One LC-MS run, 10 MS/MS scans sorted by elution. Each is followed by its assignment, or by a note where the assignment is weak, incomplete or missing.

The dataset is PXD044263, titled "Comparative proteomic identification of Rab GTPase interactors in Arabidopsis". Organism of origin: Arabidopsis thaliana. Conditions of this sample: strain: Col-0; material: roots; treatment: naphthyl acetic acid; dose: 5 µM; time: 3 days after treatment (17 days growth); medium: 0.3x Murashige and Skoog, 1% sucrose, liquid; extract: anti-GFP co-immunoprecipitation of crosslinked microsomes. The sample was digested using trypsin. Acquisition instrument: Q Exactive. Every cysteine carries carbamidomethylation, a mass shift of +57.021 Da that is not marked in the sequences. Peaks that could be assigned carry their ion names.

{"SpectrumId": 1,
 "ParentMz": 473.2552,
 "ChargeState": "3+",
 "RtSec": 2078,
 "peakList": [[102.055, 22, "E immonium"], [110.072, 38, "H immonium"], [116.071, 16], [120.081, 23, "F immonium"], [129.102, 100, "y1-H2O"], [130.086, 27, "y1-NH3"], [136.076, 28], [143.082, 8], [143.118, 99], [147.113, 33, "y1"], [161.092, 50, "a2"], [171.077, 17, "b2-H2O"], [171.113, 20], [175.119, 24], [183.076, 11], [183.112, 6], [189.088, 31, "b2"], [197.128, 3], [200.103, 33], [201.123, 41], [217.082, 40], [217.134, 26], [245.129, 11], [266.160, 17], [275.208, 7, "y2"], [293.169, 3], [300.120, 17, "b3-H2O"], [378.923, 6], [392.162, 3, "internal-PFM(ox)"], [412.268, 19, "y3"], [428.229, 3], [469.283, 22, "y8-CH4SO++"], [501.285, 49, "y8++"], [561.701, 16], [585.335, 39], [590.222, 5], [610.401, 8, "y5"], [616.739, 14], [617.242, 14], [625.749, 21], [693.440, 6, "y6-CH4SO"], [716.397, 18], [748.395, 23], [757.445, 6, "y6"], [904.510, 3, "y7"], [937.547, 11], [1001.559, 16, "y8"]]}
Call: TSEVPFM(ox)VVHKK
Assignment confidence: 99%

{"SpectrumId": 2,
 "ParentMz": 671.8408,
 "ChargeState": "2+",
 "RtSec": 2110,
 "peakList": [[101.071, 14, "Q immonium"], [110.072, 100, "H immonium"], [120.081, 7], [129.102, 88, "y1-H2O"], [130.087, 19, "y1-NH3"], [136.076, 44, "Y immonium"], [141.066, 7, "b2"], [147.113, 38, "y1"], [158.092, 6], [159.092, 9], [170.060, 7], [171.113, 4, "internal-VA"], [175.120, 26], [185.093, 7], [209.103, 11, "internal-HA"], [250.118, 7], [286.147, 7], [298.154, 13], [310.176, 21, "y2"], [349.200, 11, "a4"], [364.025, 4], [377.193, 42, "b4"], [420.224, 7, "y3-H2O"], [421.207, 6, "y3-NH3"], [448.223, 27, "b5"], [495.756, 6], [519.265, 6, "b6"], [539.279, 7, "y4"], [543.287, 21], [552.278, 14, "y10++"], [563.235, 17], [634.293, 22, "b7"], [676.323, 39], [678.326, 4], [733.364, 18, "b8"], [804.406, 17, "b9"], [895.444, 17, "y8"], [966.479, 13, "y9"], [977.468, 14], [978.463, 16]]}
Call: (+26)-GGVHAADVATQYK
Assignment confidence: 85%

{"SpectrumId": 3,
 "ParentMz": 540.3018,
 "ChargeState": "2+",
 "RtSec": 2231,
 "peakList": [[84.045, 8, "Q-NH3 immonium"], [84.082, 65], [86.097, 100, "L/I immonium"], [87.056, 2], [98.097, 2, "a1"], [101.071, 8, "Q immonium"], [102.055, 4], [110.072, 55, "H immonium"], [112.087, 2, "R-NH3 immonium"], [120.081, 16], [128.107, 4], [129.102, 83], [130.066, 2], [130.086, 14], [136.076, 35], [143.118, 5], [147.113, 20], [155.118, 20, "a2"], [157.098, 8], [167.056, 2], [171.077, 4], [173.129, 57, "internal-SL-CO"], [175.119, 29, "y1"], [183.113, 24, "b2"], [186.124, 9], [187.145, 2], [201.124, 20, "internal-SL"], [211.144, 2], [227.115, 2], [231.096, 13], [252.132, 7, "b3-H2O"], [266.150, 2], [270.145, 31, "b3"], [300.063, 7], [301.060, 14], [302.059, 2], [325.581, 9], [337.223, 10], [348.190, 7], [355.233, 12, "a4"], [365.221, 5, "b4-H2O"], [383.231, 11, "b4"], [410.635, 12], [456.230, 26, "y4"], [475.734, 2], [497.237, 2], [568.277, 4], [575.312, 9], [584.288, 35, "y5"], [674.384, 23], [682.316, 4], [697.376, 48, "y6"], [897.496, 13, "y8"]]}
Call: (+26)-VGSLLQGSHR
Assignment confidence: 80%

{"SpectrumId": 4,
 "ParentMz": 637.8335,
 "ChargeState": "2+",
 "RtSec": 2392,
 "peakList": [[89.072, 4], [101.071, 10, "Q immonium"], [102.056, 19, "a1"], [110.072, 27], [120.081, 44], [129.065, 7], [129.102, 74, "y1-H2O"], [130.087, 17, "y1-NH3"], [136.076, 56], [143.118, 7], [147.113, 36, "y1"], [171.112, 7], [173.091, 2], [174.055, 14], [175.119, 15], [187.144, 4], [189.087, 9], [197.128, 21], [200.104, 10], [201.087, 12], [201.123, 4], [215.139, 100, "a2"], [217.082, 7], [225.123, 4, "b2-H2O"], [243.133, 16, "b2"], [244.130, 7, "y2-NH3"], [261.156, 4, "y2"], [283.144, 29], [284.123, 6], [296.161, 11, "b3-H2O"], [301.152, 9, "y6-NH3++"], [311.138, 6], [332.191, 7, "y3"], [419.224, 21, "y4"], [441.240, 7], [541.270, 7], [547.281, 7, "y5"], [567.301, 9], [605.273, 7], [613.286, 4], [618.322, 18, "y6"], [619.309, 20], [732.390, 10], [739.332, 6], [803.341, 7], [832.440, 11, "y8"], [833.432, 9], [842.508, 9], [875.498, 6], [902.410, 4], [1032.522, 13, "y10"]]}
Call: EIAQ(deam)TIAQSANK
Assignment confidence: 35%
Other candidates: EIAQTIAQ(deam)SANK (35%)

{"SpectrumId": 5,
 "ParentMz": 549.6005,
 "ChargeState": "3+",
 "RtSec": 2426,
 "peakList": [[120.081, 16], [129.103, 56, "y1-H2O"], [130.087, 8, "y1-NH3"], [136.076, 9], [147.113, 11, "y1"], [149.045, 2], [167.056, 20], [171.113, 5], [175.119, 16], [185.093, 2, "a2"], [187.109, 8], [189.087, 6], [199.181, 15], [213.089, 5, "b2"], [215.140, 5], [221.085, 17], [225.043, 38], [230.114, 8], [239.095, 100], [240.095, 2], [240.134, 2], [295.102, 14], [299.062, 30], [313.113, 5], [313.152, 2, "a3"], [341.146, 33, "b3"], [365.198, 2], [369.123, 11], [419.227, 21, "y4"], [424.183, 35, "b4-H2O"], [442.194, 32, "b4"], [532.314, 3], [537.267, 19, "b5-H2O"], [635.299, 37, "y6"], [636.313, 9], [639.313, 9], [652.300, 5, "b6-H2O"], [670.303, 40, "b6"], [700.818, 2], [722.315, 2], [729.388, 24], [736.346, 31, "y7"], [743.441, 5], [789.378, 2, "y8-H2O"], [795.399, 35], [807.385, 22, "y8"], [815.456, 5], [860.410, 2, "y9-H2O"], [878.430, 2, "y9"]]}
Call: (+26)-EGQTIDVAATSESNAK
Assignment confidence: 90%

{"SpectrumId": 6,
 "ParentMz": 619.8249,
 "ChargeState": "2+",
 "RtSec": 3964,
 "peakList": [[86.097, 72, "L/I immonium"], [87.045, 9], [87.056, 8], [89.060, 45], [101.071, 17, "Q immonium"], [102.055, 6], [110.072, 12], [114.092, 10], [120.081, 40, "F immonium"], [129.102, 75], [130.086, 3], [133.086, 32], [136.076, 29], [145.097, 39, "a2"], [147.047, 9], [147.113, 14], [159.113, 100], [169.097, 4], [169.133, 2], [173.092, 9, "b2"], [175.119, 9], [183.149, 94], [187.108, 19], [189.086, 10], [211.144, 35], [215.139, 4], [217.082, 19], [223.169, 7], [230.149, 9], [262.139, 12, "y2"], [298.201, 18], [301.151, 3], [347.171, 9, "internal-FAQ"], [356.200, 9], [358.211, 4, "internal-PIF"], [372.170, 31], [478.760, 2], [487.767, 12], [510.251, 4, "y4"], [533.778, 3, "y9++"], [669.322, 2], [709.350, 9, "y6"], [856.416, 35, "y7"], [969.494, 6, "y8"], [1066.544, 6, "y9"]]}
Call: TAPIFAQFTKD
Assignment confidence: 90%

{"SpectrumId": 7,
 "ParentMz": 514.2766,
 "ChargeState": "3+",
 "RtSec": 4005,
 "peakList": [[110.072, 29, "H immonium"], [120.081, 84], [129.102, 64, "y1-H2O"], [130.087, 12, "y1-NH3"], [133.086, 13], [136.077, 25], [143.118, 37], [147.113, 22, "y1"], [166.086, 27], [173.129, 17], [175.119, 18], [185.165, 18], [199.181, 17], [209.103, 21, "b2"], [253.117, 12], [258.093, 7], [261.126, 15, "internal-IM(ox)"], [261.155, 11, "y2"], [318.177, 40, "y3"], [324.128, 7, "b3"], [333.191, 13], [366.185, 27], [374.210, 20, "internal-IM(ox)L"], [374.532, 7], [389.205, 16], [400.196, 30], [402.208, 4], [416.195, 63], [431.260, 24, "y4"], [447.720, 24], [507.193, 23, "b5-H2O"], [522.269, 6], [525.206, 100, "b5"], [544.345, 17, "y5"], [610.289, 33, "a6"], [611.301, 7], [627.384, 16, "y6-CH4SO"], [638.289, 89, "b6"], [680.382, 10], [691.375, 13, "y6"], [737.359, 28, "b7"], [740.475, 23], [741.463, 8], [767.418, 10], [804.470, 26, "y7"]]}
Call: HADSNIVIM(ox)LIGNK
Assignment confidence: 99%

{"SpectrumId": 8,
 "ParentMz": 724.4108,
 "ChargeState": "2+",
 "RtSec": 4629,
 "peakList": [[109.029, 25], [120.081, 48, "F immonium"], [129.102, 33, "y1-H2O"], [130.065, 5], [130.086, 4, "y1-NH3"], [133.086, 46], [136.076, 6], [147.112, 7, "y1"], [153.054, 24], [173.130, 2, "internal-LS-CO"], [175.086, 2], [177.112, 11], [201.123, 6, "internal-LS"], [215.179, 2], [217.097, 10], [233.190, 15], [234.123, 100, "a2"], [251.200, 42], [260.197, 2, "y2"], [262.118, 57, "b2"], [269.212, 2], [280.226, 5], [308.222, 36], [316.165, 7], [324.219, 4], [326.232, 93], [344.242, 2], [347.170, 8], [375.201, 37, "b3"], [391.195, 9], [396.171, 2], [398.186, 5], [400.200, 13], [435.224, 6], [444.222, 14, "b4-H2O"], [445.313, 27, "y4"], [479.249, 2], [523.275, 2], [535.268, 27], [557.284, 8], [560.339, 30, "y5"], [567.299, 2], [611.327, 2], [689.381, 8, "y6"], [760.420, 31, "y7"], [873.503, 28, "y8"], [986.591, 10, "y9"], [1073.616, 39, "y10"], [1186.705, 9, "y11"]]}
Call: NFLSLLAEN(deam)GKLK
Assignment confidence: 99%

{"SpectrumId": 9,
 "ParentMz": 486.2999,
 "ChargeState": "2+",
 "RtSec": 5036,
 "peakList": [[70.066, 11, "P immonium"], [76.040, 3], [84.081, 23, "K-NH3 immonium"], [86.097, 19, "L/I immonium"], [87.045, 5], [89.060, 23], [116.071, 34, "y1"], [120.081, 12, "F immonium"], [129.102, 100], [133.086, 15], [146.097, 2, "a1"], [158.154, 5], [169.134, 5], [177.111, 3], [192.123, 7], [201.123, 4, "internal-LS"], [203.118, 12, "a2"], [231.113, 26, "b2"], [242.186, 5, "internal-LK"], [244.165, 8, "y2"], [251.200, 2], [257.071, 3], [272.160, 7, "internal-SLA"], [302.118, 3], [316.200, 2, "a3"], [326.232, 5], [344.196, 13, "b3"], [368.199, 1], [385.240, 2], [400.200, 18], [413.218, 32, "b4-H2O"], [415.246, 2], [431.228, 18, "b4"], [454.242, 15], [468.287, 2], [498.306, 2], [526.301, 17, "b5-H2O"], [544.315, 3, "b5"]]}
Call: (+26)-FGLSLALKP
Assignment confidence: 90%

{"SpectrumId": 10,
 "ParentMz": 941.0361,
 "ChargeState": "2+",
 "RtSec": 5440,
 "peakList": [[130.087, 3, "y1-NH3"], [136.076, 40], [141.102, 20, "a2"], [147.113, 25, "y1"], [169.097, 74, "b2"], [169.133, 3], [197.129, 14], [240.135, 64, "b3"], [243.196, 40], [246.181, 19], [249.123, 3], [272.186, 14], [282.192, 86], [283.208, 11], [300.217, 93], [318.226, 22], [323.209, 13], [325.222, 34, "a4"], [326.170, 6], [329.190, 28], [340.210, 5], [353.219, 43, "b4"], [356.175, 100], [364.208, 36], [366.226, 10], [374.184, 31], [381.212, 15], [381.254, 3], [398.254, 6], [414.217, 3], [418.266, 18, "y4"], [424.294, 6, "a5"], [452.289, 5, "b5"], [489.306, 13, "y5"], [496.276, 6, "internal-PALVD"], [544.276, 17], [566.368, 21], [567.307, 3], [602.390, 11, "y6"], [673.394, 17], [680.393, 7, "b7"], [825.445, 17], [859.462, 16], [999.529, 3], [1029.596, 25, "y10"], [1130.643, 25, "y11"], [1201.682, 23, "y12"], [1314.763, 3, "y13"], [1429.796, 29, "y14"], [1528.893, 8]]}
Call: APALVDLATGQEILATGIK
Assignment confidence: 99%